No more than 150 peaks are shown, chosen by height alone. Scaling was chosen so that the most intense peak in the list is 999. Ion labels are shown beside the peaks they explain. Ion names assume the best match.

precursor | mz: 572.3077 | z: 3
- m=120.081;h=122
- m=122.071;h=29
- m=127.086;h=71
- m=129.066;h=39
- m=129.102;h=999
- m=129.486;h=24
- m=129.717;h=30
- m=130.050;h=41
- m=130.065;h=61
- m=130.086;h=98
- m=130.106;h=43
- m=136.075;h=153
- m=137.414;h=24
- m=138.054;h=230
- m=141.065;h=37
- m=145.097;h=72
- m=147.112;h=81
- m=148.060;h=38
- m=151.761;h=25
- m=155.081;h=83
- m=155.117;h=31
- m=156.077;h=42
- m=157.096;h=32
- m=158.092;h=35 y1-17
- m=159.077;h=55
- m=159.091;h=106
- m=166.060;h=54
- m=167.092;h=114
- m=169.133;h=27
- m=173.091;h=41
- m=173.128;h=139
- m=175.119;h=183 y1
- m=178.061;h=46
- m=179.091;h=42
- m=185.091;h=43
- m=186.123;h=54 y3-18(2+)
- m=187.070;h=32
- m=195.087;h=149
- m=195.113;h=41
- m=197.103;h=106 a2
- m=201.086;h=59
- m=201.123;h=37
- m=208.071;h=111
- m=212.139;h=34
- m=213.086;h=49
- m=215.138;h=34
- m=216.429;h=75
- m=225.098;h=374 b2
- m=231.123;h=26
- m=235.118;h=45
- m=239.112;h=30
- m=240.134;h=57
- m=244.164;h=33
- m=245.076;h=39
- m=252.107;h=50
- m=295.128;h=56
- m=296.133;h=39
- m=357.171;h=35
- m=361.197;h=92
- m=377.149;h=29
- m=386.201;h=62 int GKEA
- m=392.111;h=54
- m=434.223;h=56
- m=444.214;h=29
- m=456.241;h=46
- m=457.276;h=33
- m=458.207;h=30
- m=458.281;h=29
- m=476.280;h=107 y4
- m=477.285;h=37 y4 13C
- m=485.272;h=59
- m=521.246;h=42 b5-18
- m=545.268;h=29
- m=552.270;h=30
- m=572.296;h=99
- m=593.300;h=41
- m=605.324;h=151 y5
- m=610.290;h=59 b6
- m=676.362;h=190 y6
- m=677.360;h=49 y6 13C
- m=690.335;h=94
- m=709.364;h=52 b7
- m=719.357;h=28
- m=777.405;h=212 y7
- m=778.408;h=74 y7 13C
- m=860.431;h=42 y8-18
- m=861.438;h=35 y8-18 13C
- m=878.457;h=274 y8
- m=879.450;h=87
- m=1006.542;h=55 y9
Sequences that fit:
1) SHGKEAVKTTAESTLR | 99%
Calculated mass: 1713.9010 Da
Mass error: +0.2 ppm
Intensity explained: 31%
Bonds covered: 9 of 15
Precursor neutral mass: 1713.901 Da

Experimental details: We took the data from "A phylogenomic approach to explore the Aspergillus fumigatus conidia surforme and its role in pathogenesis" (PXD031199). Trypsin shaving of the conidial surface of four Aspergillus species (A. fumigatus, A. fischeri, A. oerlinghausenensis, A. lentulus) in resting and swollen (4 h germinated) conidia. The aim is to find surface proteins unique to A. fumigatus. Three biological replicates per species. Conditions of this sample: material: conidial surface peptides (trypsin shaving); medium: potato dextrose agar. Protease: trypsin. For these measurements the instrument was Q Exactive HF.